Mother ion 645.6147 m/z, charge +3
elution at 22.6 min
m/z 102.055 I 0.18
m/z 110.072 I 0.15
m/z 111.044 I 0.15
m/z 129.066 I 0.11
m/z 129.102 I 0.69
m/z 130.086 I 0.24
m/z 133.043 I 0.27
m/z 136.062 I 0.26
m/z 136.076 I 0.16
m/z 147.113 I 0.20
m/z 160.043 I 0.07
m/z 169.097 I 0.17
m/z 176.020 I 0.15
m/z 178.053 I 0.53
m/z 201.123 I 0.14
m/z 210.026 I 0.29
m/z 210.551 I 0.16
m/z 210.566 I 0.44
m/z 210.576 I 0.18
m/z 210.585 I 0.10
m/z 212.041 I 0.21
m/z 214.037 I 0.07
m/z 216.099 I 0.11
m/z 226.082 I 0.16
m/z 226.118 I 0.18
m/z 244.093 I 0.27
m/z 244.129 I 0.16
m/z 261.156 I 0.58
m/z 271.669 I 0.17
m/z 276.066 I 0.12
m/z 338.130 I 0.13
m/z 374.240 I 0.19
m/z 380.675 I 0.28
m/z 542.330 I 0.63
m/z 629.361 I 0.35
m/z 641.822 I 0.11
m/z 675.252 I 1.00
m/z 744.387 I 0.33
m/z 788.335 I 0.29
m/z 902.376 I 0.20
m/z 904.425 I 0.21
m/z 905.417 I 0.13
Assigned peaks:
102.055,imm E
129.102,y1-H2O
130.086,y1-NH3
133.043,imm C(cam)
147.113,y1
169.097,int PA
216.099,int NE-CO
226.082,int NE-H2O
244.093,int NE
244.129,y2-NH3
261.156,y2
271.669,y5(2+)
276.066,int C(cam)D
338.130,b6(2+)
374.240,y3
542.330,y5
629.361,y6
675.252,b6
744.387,y7
788.335,b7
902.376,b8
904.425,y8
Candidates, best first: {"GGRC(cam)EDINEC(cam)DSPALNK": "99%"}
Modified residues: carbamidomethylation on C4 and carbamidomethylation on C10
Formula: C75H123N25O31S2
Monoisotopic mass: 1933.8258 Da
Precursor error: -1.8 ppm
Intensity explained: 63%
Backbone bonds with an ion: 10 of 16
Order taken from the database: G1-D6, P13-A14

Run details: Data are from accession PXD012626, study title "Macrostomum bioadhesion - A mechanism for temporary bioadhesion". organism=Macrostomum lignano. Sample details: strain: DV1; material: adhesive footprints. Enzyme used for proteolysis: trypsin. Spectra were recorded on Q Exactive using HCD fragmentation.